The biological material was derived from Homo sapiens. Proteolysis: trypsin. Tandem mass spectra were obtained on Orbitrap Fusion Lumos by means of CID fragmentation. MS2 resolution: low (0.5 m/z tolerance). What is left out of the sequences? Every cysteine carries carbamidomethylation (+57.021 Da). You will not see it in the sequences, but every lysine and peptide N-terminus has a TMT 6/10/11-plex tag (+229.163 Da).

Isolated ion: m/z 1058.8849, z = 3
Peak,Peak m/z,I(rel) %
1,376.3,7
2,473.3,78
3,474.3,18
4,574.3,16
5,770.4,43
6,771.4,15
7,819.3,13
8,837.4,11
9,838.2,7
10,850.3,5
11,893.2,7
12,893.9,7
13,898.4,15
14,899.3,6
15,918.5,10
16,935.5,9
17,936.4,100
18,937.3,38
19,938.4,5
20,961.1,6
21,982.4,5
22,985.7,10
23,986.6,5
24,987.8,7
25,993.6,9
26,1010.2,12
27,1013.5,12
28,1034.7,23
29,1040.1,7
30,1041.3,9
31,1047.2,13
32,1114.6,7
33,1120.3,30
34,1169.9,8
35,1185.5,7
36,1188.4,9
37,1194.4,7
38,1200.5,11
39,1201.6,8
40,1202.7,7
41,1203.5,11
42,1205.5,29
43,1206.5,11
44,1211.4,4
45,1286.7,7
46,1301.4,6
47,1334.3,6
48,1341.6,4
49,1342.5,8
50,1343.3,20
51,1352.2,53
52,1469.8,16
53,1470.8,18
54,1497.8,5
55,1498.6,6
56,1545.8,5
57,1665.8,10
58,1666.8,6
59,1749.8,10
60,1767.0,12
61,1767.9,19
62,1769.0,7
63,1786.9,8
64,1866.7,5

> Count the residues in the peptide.
Residues: 25.

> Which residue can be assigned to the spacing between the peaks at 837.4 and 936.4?
Gap of 99.0 observed, consistent with residue mass 99.1 for valine (V).

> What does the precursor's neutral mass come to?
Result 3173.633 Da; calc: (m/z − 1.00728) × 3.

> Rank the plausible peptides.
T[Phospho]PETVVPTAPELQISTSTDQPVTPK
Estimated probability: 85%
Runners-up: TPET[Phospho]VVPTAPELQISTSTDQPVTPK, probability 15%
These differ only in where the modification sits.

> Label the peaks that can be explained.
376.3 = y1, 473.3 = y2, 574.3 = y3, 770.4 = y5, 898.4 = y6, 1013.5 = y7, 1114.6 = y8, 1201.6 = y9, 985.7 = y16^2+, 1120.3 = y19^2+, 1169.9 = y20^2+, 1334.3 = y23^2+, 837.4 = b5, 936.4 = b6, 1205.5 = b9, 1203.5 = b20^2+, 819.3 = b5-18, 918.5 = b6-18, 935.5 = b7-98, 1767.9 = b14-18, 474.3 = y2 M+1, 771.4 = y5 M+1, 838.2 = b5 M+1, 899.3 = y6 M+1, 937.3 = b6 M+1, 1206.5 = b9 M+1, 1769.0 = b14-18 M+1

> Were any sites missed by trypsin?
The peptide contains none.

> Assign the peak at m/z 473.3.
That peak, m/z 473.3, is y2: the last 2 residues (PK), charge 1+.